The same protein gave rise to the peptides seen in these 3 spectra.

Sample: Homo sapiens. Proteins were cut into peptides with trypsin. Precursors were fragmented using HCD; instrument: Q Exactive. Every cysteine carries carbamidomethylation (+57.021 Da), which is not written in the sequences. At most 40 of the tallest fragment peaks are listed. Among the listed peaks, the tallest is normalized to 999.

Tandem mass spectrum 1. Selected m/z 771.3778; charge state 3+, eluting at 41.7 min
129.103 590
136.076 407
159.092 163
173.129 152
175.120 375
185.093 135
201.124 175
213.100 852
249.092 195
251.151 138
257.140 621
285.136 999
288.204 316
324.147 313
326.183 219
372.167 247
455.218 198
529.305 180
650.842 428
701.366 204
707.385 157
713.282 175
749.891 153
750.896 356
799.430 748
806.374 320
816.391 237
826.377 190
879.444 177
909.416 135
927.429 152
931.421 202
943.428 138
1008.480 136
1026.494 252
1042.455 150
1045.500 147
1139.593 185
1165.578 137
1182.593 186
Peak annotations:
173.129,int. TV-CO
185.093,int. SP
201.124,int. TV
213.100,y2
251.151,int. IH
257.140,a2
285.136,b2
326.183,y3
372.167,b3
455.218,int. PEDL
701.366,y6
713.282,b6
816.391,y7
826.377,b7
909.416,b8-H2O
927.429,b8
931.421,y8
1008.480,b9-H2O
1026.494,b9
1042.455,y9-NH3
Candidates:
#1 HFSPEDLTVKVQDDFVEIHG - firm, 99%

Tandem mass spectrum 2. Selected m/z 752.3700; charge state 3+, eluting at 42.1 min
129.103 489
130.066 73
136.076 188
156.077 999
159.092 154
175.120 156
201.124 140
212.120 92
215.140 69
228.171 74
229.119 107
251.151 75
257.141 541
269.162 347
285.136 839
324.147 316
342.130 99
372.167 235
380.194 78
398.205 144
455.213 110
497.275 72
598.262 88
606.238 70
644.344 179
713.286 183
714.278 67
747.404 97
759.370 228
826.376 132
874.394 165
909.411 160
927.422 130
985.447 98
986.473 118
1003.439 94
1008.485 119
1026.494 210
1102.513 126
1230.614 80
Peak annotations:
156.077,y1
201.124,int. TV
215.140,int. LT
228.171,int. VK
229.119,int. DL
251.151,y2-H2O
257.141,a2
269.162,y2
285.136,b2
342.130,int. PED
372.167,b3
380.194,y6^2
398.205,y3
455.213,b8-H2O^2
497.275,y4
598.262,b5
644.344,y5
713.286,b6
759.370,y6
826.376,b7
874.394,y7
909.411,b8-H2O
927.422,b8
1008.485,b9-H2O
1026.494,b9
Candidates:
#1 HFSPEDLTVKVQDDFVEIH - firm, 99%

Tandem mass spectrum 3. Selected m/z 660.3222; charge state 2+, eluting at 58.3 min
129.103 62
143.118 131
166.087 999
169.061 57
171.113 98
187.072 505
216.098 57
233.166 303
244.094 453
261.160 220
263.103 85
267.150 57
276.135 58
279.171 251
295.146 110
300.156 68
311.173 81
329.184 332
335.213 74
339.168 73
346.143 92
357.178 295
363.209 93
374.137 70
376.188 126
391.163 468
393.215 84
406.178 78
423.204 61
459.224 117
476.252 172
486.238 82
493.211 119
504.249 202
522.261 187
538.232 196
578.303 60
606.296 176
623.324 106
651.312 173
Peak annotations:
166.087,y1
233.166,a2
244.094,int. GEG
261.160,b2
279.171,y2
300.156,int. EGL
357.178,int. GEGL
376.188,b3
391.163,int. FDQ
423.204,int. QFF
476.252,a4
486.238,b4-H2O
504.249,b4
522.261,y5
538.232,int. FDQF
623.324,a5
651.312,b5
Candidates:
#1 LFDQFFGEGLF - firm, 99%

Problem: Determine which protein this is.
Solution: Alpha-crystallin A chain (CRYAA, P02489).

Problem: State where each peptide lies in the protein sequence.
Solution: LFDQFFGEGLF (22-32), HFSPEDLTVKVQDDFVEIH (79-97), HFSPEDLTVKVQDDFVEIHG (79-98).

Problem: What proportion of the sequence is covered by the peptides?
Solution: Sequence coverage is 18% (31 of 173 residues).